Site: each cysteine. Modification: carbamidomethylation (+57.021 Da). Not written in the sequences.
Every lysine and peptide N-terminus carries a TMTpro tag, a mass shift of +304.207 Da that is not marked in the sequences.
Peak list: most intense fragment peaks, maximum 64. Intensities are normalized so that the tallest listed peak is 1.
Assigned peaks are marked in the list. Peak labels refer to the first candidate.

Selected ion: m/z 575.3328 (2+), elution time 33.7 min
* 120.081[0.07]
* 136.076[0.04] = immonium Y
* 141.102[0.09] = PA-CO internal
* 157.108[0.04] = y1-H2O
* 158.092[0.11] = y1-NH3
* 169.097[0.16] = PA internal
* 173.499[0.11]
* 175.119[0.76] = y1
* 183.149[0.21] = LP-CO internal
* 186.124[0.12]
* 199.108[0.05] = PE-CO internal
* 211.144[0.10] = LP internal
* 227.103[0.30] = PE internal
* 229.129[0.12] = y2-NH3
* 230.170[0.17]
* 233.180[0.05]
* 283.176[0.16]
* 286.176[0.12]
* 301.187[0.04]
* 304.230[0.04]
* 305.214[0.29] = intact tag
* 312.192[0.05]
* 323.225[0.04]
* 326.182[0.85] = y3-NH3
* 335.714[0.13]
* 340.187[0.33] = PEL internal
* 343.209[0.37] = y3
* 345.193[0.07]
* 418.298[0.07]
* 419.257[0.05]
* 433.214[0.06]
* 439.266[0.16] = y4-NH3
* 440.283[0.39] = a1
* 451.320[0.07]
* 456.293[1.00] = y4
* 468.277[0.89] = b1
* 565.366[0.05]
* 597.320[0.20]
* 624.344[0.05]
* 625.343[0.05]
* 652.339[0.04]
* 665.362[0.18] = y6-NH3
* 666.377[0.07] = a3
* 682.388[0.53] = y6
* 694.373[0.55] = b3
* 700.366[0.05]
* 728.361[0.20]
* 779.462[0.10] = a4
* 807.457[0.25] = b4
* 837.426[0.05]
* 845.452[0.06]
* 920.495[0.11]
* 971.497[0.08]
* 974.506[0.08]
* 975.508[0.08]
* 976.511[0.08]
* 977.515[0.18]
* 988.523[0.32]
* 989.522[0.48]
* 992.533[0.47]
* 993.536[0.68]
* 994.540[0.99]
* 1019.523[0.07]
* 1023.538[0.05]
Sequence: YPELPAR
Match probability: 90%
Modified residues: only the fixed ones; Molecular formula: C47[13C]7H85N11[15N]2O14; Explained intensity: 58%; Backbone bonds with an ion: 4 of 6; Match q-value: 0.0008; From protein: Microtubule-associated protein (Map4, A0A8I5ZRQ1); Order not shown by the fragments: P2-E3, P5-A6

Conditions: Taxonomy: Rattus norvegicus. The sample: material: whole brain. For digestion, trypsin was used. MS/MS on Orbitrap Fusion, fragmentation by HCD.